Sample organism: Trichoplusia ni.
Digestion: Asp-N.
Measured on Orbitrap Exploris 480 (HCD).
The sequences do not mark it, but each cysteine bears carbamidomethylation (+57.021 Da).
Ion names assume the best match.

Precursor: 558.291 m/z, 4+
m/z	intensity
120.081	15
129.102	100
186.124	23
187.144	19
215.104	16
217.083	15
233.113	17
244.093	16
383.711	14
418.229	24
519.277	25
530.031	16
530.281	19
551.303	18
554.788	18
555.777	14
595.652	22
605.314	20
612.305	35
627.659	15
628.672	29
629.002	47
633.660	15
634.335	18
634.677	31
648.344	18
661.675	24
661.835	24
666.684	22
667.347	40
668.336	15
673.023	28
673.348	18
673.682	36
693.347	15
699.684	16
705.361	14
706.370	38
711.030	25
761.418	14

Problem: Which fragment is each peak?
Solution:
120.081 → imm(F)
215.104 → b_2
233.113 → y_2
418.229 → y_4
519.277 → y_5
530.031 → y_18^4+
530.281 → y_18^4+ 13C
612.305 → b_10^2+
661.835 → b_11^2+
666.684 → b_17^3+
667.347 → b_6-H2O
706.370 → y_18^3+
761.418 → y_7

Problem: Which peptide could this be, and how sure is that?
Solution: (+42.01)-ATDQVKNRMHVFKNTGKDV (almost certain, 99%)